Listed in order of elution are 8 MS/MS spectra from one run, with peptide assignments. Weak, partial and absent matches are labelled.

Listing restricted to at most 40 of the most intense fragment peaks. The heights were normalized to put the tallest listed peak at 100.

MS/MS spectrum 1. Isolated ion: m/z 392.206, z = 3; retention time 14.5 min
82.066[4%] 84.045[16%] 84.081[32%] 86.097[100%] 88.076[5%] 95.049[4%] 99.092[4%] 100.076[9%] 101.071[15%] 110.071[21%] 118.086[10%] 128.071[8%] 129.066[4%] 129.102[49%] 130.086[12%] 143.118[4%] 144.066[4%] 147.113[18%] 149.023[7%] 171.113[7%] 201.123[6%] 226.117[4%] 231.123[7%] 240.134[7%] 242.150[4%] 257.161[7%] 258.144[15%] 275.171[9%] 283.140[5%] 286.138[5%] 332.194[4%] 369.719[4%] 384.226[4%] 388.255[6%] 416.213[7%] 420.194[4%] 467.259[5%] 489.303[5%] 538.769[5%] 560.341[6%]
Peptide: no reliable match

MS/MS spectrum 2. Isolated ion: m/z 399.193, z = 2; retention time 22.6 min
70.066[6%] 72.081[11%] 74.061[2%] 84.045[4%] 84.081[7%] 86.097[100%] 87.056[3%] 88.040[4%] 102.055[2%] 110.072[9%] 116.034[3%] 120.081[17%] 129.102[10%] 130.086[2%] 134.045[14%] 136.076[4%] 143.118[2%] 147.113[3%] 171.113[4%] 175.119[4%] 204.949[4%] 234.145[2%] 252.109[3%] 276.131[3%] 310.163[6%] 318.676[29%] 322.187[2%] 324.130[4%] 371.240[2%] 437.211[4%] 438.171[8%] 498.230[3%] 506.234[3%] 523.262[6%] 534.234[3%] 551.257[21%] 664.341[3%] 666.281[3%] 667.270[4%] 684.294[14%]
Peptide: unknown

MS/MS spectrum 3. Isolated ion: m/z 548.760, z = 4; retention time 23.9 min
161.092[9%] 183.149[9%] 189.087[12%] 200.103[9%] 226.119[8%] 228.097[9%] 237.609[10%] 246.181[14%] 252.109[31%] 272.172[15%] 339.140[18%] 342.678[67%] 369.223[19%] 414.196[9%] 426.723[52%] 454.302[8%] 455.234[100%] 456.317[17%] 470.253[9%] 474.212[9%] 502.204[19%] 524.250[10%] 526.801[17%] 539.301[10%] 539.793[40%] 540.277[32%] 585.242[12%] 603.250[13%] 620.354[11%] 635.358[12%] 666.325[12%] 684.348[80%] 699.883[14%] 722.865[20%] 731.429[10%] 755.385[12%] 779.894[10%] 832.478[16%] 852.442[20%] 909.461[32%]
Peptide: unidentified

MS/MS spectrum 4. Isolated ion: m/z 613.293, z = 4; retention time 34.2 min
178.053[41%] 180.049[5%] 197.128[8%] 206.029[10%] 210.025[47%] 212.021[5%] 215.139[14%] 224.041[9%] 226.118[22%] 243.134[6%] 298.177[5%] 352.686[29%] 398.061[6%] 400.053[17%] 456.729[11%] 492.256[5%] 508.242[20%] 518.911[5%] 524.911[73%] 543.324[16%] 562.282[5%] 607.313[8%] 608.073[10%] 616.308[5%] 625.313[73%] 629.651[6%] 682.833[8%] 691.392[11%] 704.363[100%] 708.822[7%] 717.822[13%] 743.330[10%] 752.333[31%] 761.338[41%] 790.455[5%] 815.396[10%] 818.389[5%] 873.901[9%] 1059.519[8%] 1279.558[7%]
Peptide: unknown

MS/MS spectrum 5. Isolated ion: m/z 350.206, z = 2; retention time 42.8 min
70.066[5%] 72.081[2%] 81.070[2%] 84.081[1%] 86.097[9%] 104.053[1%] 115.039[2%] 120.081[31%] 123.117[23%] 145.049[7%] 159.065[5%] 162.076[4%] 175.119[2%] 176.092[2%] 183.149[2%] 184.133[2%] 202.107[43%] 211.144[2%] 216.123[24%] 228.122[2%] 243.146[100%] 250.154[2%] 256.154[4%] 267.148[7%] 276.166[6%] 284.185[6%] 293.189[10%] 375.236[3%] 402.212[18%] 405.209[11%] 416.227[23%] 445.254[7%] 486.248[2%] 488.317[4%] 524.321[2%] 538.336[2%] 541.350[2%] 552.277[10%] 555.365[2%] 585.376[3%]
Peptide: unidentified

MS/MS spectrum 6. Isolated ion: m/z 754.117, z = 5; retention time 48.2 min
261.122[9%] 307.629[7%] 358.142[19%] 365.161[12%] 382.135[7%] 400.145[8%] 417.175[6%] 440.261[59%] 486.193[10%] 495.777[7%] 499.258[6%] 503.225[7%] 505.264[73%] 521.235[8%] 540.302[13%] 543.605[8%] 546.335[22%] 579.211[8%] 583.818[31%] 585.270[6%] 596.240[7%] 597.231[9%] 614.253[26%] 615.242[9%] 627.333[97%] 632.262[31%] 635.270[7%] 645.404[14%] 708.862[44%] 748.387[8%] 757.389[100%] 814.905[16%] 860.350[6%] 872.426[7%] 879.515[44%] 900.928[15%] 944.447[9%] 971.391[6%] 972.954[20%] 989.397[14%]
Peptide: unidentified

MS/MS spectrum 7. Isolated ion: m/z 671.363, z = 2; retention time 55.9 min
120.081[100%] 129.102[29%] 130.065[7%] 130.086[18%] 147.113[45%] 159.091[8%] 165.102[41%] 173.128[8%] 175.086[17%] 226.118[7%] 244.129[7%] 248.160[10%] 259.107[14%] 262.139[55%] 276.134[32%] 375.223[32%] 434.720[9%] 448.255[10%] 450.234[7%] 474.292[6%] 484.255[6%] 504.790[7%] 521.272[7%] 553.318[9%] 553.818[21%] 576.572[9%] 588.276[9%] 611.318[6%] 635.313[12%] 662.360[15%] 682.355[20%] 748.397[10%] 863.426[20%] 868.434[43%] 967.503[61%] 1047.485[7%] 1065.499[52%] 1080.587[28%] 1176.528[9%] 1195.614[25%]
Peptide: KVM[Oxidation]HLQDVEVK - 25%
Fragment ions: [(147.113, "y1"), (375.223, "y3"), (474.292, "y4"), (868.434, "b7"), (434.720, "b7^2"), (967.503, "b8"), (484.255, "b8^2"), (1195.614, "b10"), (129.102, "y1-18"), (130.086, "y1-17"), (662.360, "parent-18^2")]

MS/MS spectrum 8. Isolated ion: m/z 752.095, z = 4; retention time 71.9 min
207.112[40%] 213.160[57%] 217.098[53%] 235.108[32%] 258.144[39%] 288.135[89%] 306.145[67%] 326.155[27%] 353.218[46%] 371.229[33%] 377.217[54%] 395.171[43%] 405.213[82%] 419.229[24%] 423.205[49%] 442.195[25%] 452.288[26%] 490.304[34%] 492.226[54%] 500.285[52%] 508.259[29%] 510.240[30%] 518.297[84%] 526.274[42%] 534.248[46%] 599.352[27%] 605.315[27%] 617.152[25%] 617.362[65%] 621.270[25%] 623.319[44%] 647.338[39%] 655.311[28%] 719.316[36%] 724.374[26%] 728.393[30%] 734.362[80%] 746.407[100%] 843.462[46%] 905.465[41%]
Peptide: none found

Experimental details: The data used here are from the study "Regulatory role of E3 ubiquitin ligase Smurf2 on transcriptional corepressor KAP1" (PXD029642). Source organism: Homo sapiens. The protease used was trypsin. Instrument: Q Exactive (fragmentation by HCD).